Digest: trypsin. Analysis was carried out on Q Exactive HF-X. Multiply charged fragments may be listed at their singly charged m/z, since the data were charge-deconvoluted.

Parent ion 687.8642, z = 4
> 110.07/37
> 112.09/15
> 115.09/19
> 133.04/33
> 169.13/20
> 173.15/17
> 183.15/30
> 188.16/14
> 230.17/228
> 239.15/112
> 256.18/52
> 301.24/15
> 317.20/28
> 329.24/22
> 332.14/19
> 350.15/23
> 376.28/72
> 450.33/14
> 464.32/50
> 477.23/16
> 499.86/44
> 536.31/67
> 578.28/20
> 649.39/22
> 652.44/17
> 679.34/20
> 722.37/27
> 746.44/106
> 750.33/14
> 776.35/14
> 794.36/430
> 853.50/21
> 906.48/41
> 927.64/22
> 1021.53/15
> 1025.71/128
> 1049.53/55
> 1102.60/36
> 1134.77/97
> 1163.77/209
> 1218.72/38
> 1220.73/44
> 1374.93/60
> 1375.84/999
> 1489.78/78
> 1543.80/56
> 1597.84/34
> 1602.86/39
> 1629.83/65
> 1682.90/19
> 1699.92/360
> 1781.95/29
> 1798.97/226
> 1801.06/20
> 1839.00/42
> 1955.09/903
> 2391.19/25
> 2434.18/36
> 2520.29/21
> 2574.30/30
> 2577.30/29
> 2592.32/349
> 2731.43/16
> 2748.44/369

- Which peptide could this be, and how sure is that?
  [TMT6plex]-SC[Carbamidomethyl]TTDVRPISGSRPVC[Carbamidomethyl]PLC[Carbamidomethyl]K[TMT6plex]
Estimated confidence: 99%

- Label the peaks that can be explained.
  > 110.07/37 [unassigned]
> 112.09/15 [imm R-17]
> 115.09/19 [unassigned]
> 133.04/33 [imm C(cam)]
> 169.13/20 [unassigned]
> 173.15/17 [unassigned]
> 183.15/30 [unassigned]
> 188.16/14 [unassigned]
> 230.17/228 [intact tag]
> 239.15/112 [unassigned]
> 256.18/52 [unassigned]
> 301.24/15 [unassigned]
> 317.20/28 [b1]
> 329.24/22 [unassigned]
> 332.14/19 [unassigned]
> 350.15/23 [unassigned]
> 376.28/72 [y1]
> 450.33/14 [unassigned]
> 464.32/50 [unassigned]
> 477.23/16 [b2]
> 499.86/44 [unassigned]
> 536.31/67 [y2]
> 578.28/20 [b3]
> 649.39/22 [y3]
> 652.44/17 [unassigned]
> 679.34/20 [unassigned]
> 722.37/27 [unassigned]
> 746.44/106 [y4]
> 750.33/14 [unassigned]
> 776.35/14 [b5-18]
> 794.36/430 [b5]
> 853.50/21 [unassigned]
> 906.48/41 [y5]
> 927.64/22 [unassigned]
> 1021.53/15 [a7]
> 1025.71/128 [unassigned]
> 1049.53/55 [b7]
> 1102.60/36 [y7]
> 1134.77/97 [unassigned]
> 1163.77/209 [unassigned]
> 1218.72/38 [unassigned]
> 1220.73/44 [unassigned]
> 1374.93/60 [unassigned]
> 1375.84/999 [unassigned]
> 1489.78/78 [y11]
> 1543.80/56 [unassigned]
> 1597.84/34 [unassigned]
> 1602.86/39 [y12]
> 1629.83/65 [b13-17]
> 1682.90/19 [y13-17]
> 1699.92/360 [y13]
> 1781.95/29 [unassigned]
> 1798.97/226 [unassigned]
> 1801.06/20 [unassigned]
> 1839.00/42 [y14-17]
> 1955.09/903 [y15]
> 2391.19/25 [unassigned]
> 2434.18/36 [unassigned]
> 2520.29/21 [unassigned]
> 2574.30/30 [unassigned]
> 2577.30/29 [unassigned]
> 2592.32/349 [unassigned]
> 2731.43/16 [unassigned]
> 2748.44/369 [precursor]

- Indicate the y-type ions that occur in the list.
  y1, y2, y3, y4, y5, y7, y11, y12, y13 and y15.

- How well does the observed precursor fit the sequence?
  Theory gives m/z 687.8644; the error is then -0.3 ppm.

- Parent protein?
  Tripartite motif-containing protein 26 (TRIM26, Q12899), residues 38 to 57.